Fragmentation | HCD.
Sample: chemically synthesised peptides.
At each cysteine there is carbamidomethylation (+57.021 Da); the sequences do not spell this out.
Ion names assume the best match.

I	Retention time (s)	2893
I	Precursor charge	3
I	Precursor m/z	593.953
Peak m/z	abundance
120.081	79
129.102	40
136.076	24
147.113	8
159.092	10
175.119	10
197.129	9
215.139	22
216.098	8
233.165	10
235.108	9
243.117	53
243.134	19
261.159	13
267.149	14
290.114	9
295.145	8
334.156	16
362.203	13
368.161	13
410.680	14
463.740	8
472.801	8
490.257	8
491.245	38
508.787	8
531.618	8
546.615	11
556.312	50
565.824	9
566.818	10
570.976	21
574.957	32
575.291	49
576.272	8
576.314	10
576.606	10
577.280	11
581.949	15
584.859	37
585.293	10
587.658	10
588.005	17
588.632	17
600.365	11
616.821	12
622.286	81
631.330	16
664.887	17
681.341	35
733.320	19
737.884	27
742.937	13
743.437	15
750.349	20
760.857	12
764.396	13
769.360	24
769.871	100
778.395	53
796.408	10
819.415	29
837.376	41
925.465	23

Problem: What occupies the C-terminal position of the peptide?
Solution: Lysine, symbol K.

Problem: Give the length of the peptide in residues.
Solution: 14 residues in total.

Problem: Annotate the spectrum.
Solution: 120.081 imm(F); 129.102 y1-H2O+; 147.113 y1+; 215.139 a2+; 243.134 b2+; 261.159 y2+; 362.203 y3+; 410.680 y7-NH3++; 491.245 y4+; 622.286 y5+; 631.330 b5-H2O+; 733.320 y6-NH3+; 750.349 y6+; 769.360 y12++; 778.395 b6-H2O+; 796.408 b6+; 837.376 y7+; 925.465 b7-H2O+

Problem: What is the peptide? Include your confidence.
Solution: ELMKFFFSQMETNK (0.99)

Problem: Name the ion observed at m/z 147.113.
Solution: The ion y1+ gives the peak at m/z 147.113; it corresponds to the last residue (K), charge 1+.

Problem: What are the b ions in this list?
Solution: b2 and b6.